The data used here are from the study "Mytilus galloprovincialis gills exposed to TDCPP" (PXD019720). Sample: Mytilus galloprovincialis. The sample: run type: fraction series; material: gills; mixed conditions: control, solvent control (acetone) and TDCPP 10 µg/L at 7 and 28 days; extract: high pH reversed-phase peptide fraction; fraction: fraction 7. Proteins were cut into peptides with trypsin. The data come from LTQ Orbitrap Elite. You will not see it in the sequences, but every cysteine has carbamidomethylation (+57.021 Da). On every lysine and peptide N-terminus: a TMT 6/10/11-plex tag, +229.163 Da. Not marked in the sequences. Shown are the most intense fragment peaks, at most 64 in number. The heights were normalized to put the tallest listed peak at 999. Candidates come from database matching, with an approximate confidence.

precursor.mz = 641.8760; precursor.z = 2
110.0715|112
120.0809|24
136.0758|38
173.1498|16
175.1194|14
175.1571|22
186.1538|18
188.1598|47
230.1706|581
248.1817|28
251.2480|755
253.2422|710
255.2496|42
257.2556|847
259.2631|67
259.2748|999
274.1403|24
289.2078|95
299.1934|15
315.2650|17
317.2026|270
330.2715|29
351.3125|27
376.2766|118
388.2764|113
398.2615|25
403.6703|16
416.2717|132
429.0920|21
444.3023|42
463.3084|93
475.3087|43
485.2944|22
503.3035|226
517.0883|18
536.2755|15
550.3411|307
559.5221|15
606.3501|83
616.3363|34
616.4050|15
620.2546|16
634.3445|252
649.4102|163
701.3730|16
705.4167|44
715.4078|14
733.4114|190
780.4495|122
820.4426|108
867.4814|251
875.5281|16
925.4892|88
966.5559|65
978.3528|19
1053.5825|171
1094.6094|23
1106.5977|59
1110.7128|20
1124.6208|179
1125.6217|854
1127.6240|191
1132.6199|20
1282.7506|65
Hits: {"SVSMVSSK": "99%"}
PTMs: only the fixed ones | Molecular formula: C49[13C]8H101N11[15N]2O17S | Theoretical neutral mass: 1281.7368 Da | Protein: Talin (MGAL_10B081162, A0A8B6F0P5) | Location: 1320-1327 | Protein's organism: Mytilus galloprovincialis | Stretches of unproven order: none
Explained peaks:
110.0715|112 unknown
120.0809|24 unknown
136.0758|38 unknown
173.1498|16 unknown
175.1194|14 unknown
175.1571|22 unknown
186.1538|18 unknown
188.1598|47 unknown
230.1706|581 tag ion
248.1817|28 unknown
251.2480|755 unknown
253.2422|710 unknown
255.2496|42 unknown
257.2556|847 unknown
259.2631|67 unknown
259.2748|999 unknown
274.1403|24 internal VSS
289.2078|95 a1
299.1934|15 unknown
315.2650|17 unknown
317.2026|270 b1
330.2715|29 unknown
351.3125|27 unknown
376.2766|118 y1
388.2764|113 a2
398.2615|25 b2-H2O
403.6703|16 unknown
416.2717|132 b2
429.0920|21 unknown
444.3023|42 unknown
463.3084|93 y2
475.3087|43 a3
485.2944|22 b3-H2O
503.3035|226 b3
517.0883|18 unknown
536.2755|15 unknown
550.3411|307 y3
559.5221|15 unknown
606.3501|83 a4
616.3363|34 b4-H2O
616.4050|15 unknown
620.2546|16 unknown
634.3445|252 b4
649.4102|163 y4
701.3730|16 unknown
705.4167|44 a5
715.4078|14 b5-H2O
733.4114|190 b5
780.4495|122 y5
820.4426|108 b6
867.4814|251 y6
875.5281|16 unknown
925.4892|88 unknown
966.5559|65 y7
978.3528|19 unknown
1053.5825|171 unknown
1094.6094|23 unknown
1106.5977|59 unknown
1110.7128|20 unknown
1124.6208|179 unknown
1125.6217|854 unknown
1127.6240|191 unknown
1132.6199|20 unknown
1282.7506|65 parent